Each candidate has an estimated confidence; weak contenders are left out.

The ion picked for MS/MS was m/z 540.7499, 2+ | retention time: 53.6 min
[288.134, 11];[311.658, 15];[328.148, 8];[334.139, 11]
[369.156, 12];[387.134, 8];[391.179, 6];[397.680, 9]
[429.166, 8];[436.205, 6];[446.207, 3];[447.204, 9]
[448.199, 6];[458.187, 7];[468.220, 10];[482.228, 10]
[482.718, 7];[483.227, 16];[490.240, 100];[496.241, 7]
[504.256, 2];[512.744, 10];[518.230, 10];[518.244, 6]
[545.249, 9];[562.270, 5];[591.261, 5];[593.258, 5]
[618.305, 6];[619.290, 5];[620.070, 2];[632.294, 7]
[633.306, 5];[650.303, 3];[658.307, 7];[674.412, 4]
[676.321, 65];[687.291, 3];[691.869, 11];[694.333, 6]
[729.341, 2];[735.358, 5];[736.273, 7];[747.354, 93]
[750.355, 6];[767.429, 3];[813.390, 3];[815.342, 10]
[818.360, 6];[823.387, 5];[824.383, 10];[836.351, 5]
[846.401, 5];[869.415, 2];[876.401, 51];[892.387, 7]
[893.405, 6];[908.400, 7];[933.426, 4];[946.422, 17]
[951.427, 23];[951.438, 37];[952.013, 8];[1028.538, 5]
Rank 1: FGEGNKWGW
Confidence: very likely
Mods: none | Calculated monoisotopic mass: 1079.4825 Da | Error: +2.6 ppm | Share of listed intensity explained: 22% | Cleavages seen: 4 of 8 | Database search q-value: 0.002 | Precursor neutral mass: 1079.485 Da | Stretches of unproven order: G2-E3, G4-K6, W7-G8
Fragment matches:
334.139,b3+
448.199,y3+
633.306,b6+
747.354,y6+
876.401,b8+
933.426,y8+

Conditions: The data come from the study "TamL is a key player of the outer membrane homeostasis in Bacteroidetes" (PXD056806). The sample was sourced from Flavobacterium johnsoniae. The study asks what the TamA-like lipoprotein TamL does in the Bacteroidota Flavobacterium johnsoniae, using an IPTG-controlled TamL depletion strain. Cells were grown with IPTG (TamL expressed) or without it (TamL depleted), and outer membrane fractions and outer membrane vesicles were compared by label-free proteomics, with lipidomics and pull-downs as further analyses. The sample: medium: CYE medium. The proteins underwent trypsin digestion. Spectra from timsTOF Pro.